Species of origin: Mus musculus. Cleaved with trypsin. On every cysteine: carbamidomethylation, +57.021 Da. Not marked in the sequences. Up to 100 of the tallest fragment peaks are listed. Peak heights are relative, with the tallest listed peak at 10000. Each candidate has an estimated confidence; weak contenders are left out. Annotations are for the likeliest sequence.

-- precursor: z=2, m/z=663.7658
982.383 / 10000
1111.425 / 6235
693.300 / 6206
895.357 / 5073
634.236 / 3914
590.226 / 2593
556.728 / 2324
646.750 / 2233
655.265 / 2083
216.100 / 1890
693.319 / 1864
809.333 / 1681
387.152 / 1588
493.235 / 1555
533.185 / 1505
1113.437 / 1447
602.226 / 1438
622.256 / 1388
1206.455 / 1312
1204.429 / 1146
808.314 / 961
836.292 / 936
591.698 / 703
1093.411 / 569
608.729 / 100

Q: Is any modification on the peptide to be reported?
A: No reportable modification.

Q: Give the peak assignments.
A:
  493.24 y5
  622.26 y6 +E
  693.30 y7 +A
  808.31 y8 +D
  895.36 y9 +S
  982.38 y10 +S
  1111.43 y11 +E
  216.10 b2 +NT
  634.24 b6
  1093.41 b11
  655.27 prec-NH3^2+

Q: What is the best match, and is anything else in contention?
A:
1. NTESSDAESGDSK (prob. 99%)